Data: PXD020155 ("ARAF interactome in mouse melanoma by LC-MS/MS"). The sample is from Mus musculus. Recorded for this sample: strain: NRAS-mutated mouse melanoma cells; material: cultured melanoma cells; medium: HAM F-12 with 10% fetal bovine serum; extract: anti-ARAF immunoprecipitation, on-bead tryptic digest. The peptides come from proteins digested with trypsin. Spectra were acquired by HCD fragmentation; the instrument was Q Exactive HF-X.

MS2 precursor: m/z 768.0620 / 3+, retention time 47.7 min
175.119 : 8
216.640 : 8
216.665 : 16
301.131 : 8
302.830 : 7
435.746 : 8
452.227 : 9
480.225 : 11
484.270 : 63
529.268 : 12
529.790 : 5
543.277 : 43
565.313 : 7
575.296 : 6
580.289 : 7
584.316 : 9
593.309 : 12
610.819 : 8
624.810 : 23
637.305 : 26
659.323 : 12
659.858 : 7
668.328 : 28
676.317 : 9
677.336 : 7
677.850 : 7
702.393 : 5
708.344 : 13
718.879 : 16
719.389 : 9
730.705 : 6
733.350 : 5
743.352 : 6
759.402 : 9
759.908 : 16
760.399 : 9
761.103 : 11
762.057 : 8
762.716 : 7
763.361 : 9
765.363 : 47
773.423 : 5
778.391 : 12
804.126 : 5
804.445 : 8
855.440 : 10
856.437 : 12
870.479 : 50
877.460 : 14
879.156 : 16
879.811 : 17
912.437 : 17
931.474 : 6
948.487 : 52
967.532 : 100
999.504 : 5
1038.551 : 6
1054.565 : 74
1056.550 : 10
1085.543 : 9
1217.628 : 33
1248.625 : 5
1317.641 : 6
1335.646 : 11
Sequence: LNDHLANVAHYSPPATNLQAR
Reliability: 99%
Calculated mass: 2301.1614 Da; Share of listed intensity explained: 70%; Bond coverage: 12 of 20; Organism: Mus musculus; Observed mass: 2301.164 Da; Residues the ladder does not order: L1-H4, A6-N7, T16-A20
Marked peaks:
y1+ 175.119
y6+ 702.393
y7+ 773.423
y8+ 870.479
y8++ 435.746
y9+ 967.532
y9++ 484.270
y10+ 1054.565
y11+ 1217.628
y12++ 677.850
y16++ 855.440
b4+ 480.225
b5+ 593.309
b7+ 778.391
b8+ 877.460
b9+ 948.487
b10+ 1085.543
b10++ 543.277
b11+ 1248.625
b11++ 624.810
b12+ 1335.646
b12++ 668.328
b14++ 765.363
y5-NH3+ 584.316
b5-H2O+ 575.296
b9-NH3+ 931.474
b12-H2O+ 1317.641
b12-H2O++ 659.323
b13-NH3++ 708.344
a4+ 452.227
a5+ 565.313
p-H2O+++ 762.057
int HY 301.131